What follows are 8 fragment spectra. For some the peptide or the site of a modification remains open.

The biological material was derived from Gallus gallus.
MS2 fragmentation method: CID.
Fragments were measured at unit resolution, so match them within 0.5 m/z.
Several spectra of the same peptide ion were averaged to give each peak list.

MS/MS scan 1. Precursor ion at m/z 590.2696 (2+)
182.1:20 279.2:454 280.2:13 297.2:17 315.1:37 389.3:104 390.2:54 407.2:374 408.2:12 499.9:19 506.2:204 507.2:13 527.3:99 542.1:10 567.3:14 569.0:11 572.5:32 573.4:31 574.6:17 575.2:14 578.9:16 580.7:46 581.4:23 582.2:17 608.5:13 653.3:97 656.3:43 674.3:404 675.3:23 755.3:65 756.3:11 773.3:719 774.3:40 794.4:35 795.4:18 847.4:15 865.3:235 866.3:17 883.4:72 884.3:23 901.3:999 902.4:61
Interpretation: M[+15.9949]MQVMPGDVR
Assignment confidence: 50%
Lower-ranked matches: MM[+15.9949]QVMPGDVR, probability 40%
The site of the modification is ambiguous.
Annotation, taking the likeliest candidate: {"y8": 901.3, "y7": 773.3, "b2": 279.2, "y6": 674.3, "b3": 407.2, "b4": 506.2, "y3": 389.3, "y8-H2O": 883.4, "y7-H2O": 755.3, "y8 M+1": 902.4, "y6-H2O": 656.3, "y8-H2O M+1": 884.3, "p-H2O^2": 581.4, "y6 M+1": 675.3, "b4 M+1": 507.2, "b3 M+1": 408.2}

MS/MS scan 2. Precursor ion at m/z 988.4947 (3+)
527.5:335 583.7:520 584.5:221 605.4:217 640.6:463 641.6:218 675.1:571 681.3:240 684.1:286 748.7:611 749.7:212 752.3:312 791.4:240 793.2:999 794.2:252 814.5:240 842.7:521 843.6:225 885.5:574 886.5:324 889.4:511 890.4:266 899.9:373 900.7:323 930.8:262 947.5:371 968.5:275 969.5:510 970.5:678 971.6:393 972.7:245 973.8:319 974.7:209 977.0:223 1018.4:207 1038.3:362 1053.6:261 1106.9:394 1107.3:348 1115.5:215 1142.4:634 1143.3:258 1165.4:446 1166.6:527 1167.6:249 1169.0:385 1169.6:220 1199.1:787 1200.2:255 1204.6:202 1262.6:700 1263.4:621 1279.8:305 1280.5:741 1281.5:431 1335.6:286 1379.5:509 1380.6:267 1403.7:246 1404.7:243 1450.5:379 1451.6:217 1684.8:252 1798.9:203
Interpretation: RHPFLYAPAILSFAVDFEHALQSCCK
Assignment confidence: 99%
Elemental formula: C137H203N35O35S2
Calculated mass: 2962.4622 Da
Source protein: Albumin (ALB, P19121)
Taxon: Gallus gallus
Annotation: {"b14^2": 793.2, "b21^2": 1199.1, "y11": 1280.5, "b22^2": 1262.6, "b20^2": 1142.4, "b7": 885.5, "b10": 1166.6, "b15^2 or y15^2": 842.7, "b10^2 or y10^2": 583.7, "y8": 889.4, "y12": 1379.5, "b11^2 or y11^2": 640.6, "y10": 1165.4, "y11 M+1": 1281.5, "b19^2": 1106.9, "y13": 1450.5, "b16^2 or y16^2": 899.9, "b18^2": 1038.3, "b7 M+1": 886.5, "b17^2": 973.8, "y7": 752.3, "b11": 1279.8, "y24^2": 1335.6, "b12^2": 684.1, "y12 M+1": 1380.6, "y8 M+1": 890.4, "b9": 1053.6, "y15": 1684.8, "b10 M+1": 1167.6, "y6": 681.3, "b6": 814.5, "y13 M+1": 1451.6, "y9": 1018.4, "b16": 1798.9, "y22-H2O^2": 1204.6}

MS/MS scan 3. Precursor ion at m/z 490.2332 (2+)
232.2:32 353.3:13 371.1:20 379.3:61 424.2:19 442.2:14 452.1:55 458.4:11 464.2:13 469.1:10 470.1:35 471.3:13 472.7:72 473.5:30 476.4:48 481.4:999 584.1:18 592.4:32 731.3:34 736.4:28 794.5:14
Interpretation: QDGSVNFGR
Assignment confidence: 99%
Elemental formula: C40H62N14O15
Calculated mass: 978.4519 Da
Source protein: Fibrinogen beta chain (FGB, Q02020)
Taxon: Gallus gallus
Annotation: {"p-H2O^2": 481.4, "y3": 379.3, "y4-NH3": 476.4, "b5-NH3": 470.1, "b7-NH3": 731.3, "y2": 232.2, "y5": 592.4, "y7": 736.4, "b4-NH3": 371.1, "b5-NH3 M+1": 471.3}

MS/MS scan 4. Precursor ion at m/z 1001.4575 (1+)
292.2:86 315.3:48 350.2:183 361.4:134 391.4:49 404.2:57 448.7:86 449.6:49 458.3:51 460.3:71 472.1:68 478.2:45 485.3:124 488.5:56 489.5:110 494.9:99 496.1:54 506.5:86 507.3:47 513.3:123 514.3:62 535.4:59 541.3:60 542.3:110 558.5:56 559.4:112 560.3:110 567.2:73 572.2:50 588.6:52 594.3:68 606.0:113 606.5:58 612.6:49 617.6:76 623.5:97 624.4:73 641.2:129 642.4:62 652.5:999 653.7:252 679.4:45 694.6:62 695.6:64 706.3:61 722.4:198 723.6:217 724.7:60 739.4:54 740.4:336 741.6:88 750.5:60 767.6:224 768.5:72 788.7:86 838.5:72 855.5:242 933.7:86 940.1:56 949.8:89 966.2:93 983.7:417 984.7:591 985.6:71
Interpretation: SFDYQVDK
Assignment confidence: 99%
Elemental formula: C45H64N10O16
Calculated mass: 1000.4502 Da
Source protein: Fibrinogen alpha chain (FGA, P14448)
Taxon: Gallus gallus
Annotation: {"y5": 652.5, "p-NH3": 984.7, "p-H2O": 983.7, "b6": 740.4, "b7": 855.5, "y6": 767.6, "b6-H2O": 722.4, "b3": 350.2, "y3": 361.4, "b5": 641.2, "a4": 485.3, "b4": 513.3, "y4": 489.5, "b5-H2O": 623.5, "b6 M+1": 741.6, "y6 M+1": 768.5}

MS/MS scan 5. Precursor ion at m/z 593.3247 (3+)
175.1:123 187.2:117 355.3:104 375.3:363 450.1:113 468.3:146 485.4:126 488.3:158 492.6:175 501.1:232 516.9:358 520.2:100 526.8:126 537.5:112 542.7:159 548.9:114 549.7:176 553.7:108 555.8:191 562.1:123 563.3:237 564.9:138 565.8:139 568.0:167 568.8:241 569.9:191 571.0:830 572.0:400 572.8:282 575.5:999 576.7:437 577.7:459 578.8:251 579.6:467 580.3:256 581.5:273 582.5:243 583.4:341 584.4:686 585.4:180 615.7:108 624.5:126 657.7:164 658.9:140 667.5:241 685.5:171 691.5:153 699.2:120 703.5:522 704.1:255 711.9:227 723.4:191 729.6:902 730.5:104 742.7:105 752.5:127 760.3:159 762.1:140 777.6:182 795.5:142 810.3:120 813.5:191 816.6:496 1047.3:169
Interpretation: VGPPGPAGITGPPGPPGPAGK
Assignment confidence: 60%
Annotation: {"b20^2": 816.6, "y12^2": 516.9, "b17^2": 704.1, "y9": 777.6, "b18^2": 752.5}

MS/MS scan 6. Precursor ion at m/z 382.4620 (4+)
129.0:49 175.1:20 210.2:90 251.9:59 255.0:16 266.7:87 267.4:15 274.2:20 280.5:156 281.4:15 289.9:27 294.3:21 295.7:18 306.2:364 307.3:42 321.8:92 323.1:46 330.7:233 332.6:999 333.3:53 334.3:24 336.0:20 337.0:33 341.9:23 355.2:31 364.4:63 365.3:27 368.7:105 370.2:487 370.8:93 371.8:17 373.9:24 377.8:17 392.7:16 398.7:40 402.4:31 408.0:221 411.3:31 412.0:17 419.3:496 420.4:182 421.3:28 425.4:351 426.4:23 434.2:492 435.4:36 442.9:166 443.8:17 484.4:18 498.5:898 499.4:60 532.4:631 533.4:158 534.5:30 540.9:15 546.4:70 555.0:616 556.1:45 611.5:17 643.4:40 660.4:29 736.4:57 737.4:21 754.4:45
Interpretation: RHPEFSIQLIMR
Assignment confidence: 99%
Elemental formula: C68H111N21O17S
Calculated mass: 1525.8188 Da
Source protein: Albumin (ALB, P19121)
Taxon: Gallus gallus
Annotation: {"b8^3": 332.6, "b8^2": 498.5, "y4": 532.4, "b9^2": 555.0, "y3": 419.3, "b7^2": 434.2, "b9^3": 370.2, "y2": 306.2, "b7-H2O^2": 425.4, "y5^2": 330.7, "b10^3": 408.0, "y3 M+1": 420.4, "y4 M+1": 533.4, "b6-H2O^2": 368.7, "y3^2": 210.2, "y4^2": 266.7, "b6-H2O": 736.4, "b6": 754.4, "y5-NH3": 643.4, "y5": 660.4, "b2": 294.3, "y1": 175.1}

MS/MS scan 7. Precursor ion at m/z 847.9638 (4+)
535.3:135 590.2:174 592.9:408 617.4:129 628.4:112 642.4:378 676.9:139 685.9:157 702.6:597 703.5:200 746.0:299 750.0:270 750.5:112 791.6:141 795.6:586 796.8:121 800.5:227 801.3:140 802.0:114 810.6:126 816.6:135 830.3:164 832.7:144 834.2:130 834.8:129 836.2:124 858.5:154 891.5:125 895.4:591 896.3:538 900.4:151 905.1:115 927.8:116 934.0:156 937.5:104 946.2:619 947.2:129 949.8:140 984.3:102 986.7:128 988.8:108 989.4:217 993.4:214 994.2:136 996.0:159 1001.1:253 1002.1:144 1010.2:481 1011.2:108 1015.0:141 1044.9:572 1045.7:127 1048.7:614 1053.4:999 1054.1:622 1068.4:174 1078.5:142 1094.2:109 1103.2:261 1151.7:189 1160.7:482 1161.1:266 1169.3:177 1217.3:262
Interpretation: VSPRAGQFLLDVSQTTVVSGIRNFLINETAR
Assignment confidence: 99%
Elemental formula: C149H246N44O46
Calculated mass: 3387.8263 Da
Source protein: Apovitellenin-1 (P02659)
Taxon: Gallus gallus
Annotation: {"y19^2": 1053.4, "y17^2": 946.2, "b29^3": 1048.7, "y16^2": 895.4, "y14^2": 795.6, "y21^2": 1160.7, "y18^2": 1010.2, "b11^2": 592.9, "b12^2": 642.4, "b14^2": 750.0, "y22^2": 1217.3, "y20^2": 1103.2, "b15^2": 800.5, "y5": 590.2, "b13^2": 685.9, "b17^2": 900.4, "b21^2": 1078.5, "y7": 816.6, "b10^2": 535.3}

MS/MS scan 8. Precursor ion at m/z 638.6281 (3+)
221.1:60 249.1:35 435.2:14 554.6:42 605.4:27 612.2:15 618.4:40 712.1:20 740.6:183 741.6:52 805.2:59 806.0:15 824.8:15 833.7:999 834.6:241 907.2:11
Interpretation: TFGEGEADC[+57.0215]GTRPLFEK
Assignment confidence: 90%
Elemental formula: C82H124N22O29S
Calculated mass: 1912.8625 Da
Annotation: {"y15^2": 833.7, "y13^2": 740.6, "a2": 221.1, "y14^2": 805.2, "b2": 249.1, "y12^2": 712.1, "b4": 435.2}